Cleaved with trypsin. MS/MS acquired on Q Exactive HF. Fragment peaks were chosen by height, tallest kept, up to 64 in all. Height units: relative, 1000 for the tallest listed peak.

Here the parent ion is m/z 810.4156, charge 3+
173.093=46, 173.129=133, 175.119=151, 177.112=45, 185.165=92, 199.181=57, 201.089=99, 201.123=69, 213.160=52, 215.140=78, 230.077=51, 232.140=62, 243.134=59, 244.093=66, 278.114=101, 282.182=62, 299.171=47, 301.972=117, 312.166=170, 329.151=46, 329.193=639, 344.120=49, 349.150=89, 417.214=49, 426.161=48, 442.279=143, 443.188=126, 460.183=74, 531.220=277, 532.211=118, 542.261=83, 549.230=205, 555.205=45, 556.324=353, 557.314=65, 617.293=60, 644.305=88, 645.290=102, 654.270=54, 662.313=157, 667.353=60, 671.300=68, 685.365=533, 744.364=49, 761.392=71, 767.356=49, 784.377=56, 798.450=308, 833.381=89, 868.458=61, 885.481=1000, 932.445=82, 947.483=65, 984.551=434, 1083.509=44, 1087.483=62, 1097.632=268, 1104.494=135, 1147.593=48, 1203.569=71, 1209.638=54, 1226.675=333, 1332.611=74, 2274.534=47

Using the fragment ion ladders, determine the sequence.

At charge 3+, a precursor m/z of 810.4156 gives a neutral mass of 2428.225 Da.

For the y series, read from the C-terminus and start from water plus a proton (19.018):
y1 175.119: +156.101 = R
y2 232.140: +57.021 = G
y3 329.193: +97.053 = P
y4 442.279: +113.086 = L/I
y5 556.324: +114.045 = N
y6 685.365: +129.041 = E
y7 798.450: +113.085 = L/I
y8 885.481: +87.031 = S
y9 984.551: +99.070 = V
y10 1097.632: +113.081 = L/I
y11 1226.675: +129.043 = E
Step from the last y ion to MH+: 1202.56 = a gap, not read here

b fragments, read from the N-terminus, starting with one proton (1.007):
b2 201.089: +200.082 = a gap (could be A + E, or C + P, in either order)
b 549.230: +348.141 = a gap, not read here
b 662.313: +113.083 = L/I
b 761.392: +99.079 = V
b 1104.494: +343.102 = a gap, not read here
b 1203.569: +99.075 = V
b 1332.611: +129.042 = E

Reading, N- to C-terminus: <gap 200.082><gap 348.141>LV<gap 343.102>VELVSLENLPGR (unresolved stretches are given as masses). I and L are not distinguished.

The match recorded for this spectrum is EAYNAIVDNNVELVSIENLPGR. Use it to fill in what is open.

EA accounts for the 200.082 gap (calc. 200.080).
YNA accounts for the 348.141 gap (calc. 348.143).
DNN accounts for the 343.102 gap (calc. 343.113).
The peptide's calculated mass is 2428.223 Da.

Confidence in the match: 0.99
Ion assignments: 175.12 -> y1, 232.14 -> y2, 329.19 -> y3, 442.28 -> y4, 556.32 -> y5, 685.37 -> y6, 798.45 -> y7, 885.48 -> y8, 984.55 -> y9, 1097.63 -> y10, 1226.68 -> y11, 201.09 -> b2, 549.23 -> b5, 662.31 -> b6, 761.39 -> b7, 1104.49 -> b10, 1203.57 -> b11, 1332.61 -> b12, 312.17 -> y3-NH3, 667.35 -> y6-H2O, 868.46 -> y8-NH3, 1209.64 -> y11-NH3, 460.18 -> b4-H2O, 531.22 -> b5-H2O, 532.21 -> b5-NH3, 644.31 -> b6-H2O, 645.29 -> b6-NH3, 744.36 -> b7-NH3, 1087.48 -> b10-NH3, 173.09 -> a2, 173.13 -> int. SI-CO, 185.17 -> int. IV-CO, 201.12 -> int. SI, 213.16 -> int. IV, 215.14 -> int. EL-CO, 230.08 -> int. DN, 243.13 -> int. EL, 244.09 -> int. EN, 278.11 -> int. YN, 299.17 -> int. NAI, 344.12 -> int. DNN, 349.15 -> int. AYN, 443.19 -> int. VDNN